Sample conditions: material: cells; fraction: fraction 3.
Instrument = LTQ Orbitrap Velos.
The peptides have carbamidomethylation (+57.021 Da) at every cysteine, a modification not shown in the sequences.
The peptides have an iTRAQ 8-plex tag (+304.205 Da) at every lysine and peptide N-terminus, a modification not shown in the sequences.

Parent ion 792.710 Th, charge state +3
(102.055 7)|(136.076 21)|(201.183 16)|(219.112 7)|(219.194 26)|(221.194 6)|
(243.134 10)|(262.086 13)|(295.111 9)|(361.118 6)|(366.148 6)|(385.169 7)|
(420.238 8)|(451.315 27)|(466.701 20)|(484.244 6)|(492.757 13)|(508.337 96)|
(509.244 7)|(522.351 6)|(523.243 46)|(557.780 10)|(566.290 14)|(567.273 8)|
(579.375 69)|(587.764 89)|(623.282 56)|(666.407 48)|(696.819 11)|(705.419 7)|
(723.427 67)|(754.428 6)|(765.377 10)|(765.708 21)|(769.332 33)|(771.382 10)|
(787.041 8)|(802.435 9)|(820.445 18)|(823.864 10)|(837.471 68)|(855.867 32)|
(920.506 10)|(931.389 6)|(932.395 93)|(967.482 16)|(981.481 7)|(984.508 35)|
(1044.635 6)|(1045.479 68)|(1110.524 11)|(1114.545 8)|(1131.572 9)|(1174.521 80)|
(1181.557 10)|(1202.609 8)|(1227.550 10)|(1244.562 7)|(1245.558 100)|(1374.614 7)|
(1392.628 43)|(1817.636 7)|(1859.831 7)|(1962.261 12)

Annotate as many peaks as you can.
451.315	y(1) +K
508.337	y(2) +G
579.375	y(3) +A
666.407	y(4) +S
723.427	y(5) +G
837.471	y(6) +N
984.508	y(7) +M(+15.99)
492.757	y(7)²⁺
1131.572	y(8) +F
566.290	y(8)²⁺
1202.609	y(9) +A
420.238	b(1) +D
567.273	b(2) +M(+15.99)
769.332	b(4) +SD
932.395	b(5) +Y
1045.479	b(6) +I
1174.521	b(7) +E
1245.558	b(8) +A
1392.628	b(9) +F
705.419	y(5)-H2O
820.445	y(6)-NH3
920.506	y(7)-CH4SO
967.482	y(7)-NH3
484.244	y(7)-NH3²⁺
1114.545	y(8)-NH3
557.780	y(8)-NH3²⁺
981.481	b(6)-CH4SO
1110.524	b(7)-CH4SO
1181.557	b(8)-CH4SO
1227.550	b(8)-H2O
1374.614	b(9)-H2O
771.382	precursor-CH4SO³⁺
787.041	precursor-NH3³⁺
219.112	internal AF
243.134	internal IE
262.086	internal M(+15.99)N
295.111	internal FM(+15.99)
366.148	internal AFM(+15.99)
102.055	imm. E
136.076	imm. Y

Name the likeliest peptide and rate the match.
DM(+15.99)SDYIEAFM(+15.99)NGSAGK
Certainty: 0.99

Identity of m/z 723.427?
The ion at m/z 723.427 is y(5), corresponding to the last 5 residues (GSAGK), charge 1+.

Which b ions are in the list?
b1, b2, b4, b5, b6, b7, b8 and b9.